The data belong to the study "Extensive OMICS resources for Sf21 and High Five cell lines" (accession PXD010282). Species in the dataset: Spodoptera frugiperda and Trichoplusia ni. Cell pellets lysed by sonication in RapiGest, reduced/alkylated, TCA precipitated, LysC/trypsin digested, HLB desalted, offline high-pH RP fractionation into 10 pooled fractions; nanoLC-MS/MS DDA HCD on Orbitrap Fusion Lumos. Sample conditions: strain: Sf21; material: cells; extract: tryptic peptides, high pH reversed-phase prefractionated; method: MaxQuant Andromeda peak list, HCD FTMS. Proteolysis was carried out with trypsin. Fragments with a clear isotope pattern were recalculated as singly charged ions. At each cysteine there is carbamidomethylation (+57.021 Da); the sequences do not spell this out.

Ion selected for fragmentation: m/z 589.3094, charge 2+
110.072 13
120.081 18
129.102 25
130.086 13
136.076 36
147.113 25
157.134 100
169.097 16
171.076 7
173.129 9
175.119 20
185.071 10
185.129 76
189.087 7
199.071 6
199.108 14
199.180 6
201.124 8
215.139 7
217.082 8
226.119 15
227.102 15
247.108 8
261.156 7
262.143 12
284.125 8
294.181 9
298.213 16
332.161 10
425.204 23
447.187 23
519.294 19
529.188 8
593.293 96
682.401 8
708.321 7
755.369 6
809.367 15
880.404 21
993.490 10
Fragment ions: y1 (147.113), y2 (262.143), y3 (425.204), y5 (593.293), y6 (708.321), y7 (809.367), y8 (880.404), y9 (993.490), b2 (185.129), b3 (298.213), y1-18 (129.102), y1-17 (130.086), a2 (157.134), int. PA (169.097), int. TD-28 (189.087), int. TD-18 (199.071), int. TD (217.082), int. DPA (284.125), int. PAY (332.161), int. DPAY (447.187), Imm-Y (136.076)
Best candidate: ALLATDPAYDK
Confidence: 0.99
Chemical formula: C53H84N12O18 | Monoisotopic mass: 1176.6027 Da | Precursor mass error: +1.4 ppm | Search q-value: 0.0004 | Observed mass: 1176.604 Da